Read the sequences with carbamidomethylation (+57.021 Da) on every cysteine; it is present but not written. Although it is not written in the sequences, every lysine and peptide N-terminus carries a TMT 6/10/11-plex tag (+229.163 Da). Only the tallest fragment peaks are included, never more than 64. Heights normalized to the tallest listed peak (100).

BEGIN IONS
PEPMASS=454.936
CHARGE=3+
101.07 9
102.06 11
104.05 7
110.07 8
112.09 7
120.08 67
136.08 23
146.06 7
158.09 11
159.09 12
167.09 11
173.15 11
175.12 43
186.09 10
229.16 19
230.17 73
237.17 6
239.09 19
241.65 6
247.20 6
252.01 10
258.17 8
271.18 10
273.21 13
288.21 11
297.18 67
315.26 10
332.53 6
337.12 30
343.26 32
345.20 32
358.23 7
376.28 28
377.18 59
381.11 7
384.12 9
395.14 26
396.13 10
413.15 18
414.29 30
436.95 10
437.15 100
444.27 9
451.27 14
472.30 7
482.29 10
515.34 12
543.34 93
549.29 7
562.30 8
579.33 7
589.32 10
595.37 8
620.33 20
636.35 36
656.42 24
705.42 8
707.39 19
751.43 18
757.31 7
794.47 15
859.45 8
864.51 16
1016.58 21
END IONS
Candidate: IAEIAGQYLR
Confidence in the match: low, 55%
Close rivals: LAEIAGQYLR - low, 40%
Neutral mass: 1361.786 Da
Assignments (top candidate): 175.12: y1; 288.21: y2; 451.27: y3; 579.33: y4; 636.35: y5; 707.39: y6; 343.26: b1; 414.29: b2; 543.34: b3; 656.42: b4; 158.09: y1-17; 271.18: y2-17; 562.30: y4-17; 315.26: a1; 515.34: a3; 101.07: Imm-Q; 102.06: Imm-E; 112.09: Imm-R-17; 136.08: Imm-Y; 230.17: whole tag

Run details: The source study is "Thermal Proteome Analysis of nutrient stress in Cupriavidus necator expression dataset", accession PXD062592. The sample under study is from Cupriavidus necator H16. The proteins underwent trypsin digestion. Spectra were acquired on Q Exactive. Note that fragments of known charge are reported as if singly charged.